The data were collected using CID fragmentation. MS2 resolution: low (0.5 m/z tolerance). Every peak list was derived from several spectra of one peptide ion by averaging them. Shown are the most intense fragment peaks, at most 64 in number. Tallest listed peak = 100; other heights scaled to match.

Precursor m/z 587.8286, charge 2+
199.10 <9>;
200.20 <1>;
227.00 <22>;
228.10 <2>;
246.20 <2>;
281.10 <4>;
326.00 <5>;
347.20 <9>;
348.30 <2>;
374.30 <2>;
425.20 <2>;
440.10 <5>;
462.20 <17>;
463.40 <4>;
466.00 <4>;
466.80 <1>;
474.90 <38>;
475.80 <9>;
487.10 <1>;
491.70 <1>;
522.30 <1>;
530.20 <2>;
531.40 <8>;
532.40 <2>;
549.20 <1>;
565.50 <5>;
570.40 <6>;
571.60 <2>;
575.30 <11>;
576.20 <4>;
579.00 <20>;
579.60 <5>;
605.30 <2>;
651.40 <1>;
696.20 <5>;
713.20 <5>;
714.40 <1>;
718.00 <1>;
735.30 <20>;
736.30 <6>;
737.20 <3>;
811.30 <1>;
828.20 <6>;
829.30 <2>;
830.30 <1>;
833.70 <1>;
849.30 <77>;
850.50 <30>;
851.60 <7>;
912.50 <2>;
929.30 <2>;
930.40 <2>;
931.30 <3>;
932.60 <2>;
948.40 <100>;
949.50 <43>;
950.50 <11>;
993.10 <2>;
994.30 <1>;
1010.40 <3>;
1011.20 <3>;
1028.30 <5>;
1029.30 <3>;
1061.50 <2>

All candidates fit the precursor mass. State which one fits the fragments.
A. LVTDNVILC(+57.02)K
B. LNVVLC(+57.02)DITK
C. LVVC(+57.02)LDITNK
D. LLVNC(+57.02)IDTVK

It is D, LLVNC(+57.02)IDTVK. Matched b and y ion counts: 3 for A, 6 for B, 4 for C and 18 for D.

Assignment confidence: 99%
Identified fragments: 199.10: a2; 227.00: b2; 326.00: b3; 347.20: y3; 440.10: b4; 462.20: y4; 463.40: y4+i; 474.90: y8^2; 531.40: y9^2; 575.30: y5; 576.20: y5+i; 579.00: precursor-H2O^2; 696.20: b6-NH3; 713.20: b6; 735.30: y6; 736.30: y6+i; 828.20: b7; 829.30: b7+i; 849.30: y7; 929.30: b8; 931.30: y8-NH3; 948.40: y8; 949.50: y8+i; 1010.40: b9-H2O; 1028.30: b9; 1029.30: b9+i; 1061.50: y9